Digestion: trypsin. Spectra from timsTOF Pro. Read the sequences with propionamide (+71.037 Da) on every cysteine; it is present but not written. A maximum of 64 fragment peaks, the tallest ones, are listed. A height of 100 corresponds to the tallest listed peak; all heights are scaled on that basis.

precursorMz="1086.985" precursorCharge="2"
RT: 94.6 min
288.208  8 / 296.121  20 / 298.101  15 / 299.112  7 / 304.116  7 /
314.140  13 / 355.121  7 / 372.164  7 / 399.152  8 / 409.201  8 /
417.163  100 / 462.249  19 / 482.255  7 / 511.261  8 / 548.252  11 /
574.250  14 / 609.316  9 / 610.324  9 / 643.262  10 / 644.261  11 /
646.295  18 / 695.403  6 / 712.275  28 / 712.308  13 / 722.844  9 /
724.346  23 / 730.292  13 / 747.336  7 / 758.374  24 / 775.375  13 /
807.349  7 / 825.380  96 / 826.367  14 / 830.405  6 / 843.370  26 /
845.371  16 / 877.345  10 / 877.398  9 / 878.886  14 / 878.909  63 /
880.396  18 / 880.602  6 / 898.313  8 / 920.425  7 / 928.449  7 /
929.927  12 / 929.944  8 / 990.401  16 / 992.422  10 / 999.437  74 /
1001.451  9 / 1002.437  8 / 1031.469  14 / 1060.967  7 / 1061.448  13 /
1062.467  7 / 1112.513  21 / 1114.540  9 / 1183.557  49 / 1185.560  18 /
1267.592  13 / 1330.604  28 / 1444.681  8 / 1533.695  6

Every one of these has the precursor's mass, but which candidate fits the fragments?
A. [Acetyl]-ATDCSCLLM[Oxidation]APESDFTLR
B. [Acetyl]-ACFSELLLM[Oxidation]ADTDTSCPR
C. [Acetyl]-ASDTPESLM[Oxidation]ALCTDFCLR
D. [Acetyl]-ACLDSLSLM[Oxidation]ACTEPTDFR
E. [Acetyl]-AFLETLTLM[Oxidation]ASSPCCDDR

The answer is C, [Acetyl]-ASDTPESLM[Oxidation]ALCTDFCLR. Matched b and y ion counts: 1 for A, 1 for B, 16 for C, 0 for D and 0 for E.

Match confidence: almost certain
What each peak is:
* 417.163 = b_4
* 825.380 = y_6
* 999.437 = y_7
* 878.909 = y_14²⁺
* 1183.557 = y_9
* 712.275 = b_7-H2O
* 1330.604 = y_10
* 843.370 = b_8
* 724.346 = y_5
* 1112.513 = y_8
* 462.249 = y_3
* 990.401 = b_9
* 298.101 = b_3-H2O
* 730.292 = b_7
* 1061.448 = b_10
* 643.262 = b_6
* 609.316 = y_4
* 288.208 = y_2
* 399.152 = b_4-H2O
* 920.425 = y_15-H2O²⁺
* 304.116 = int SDT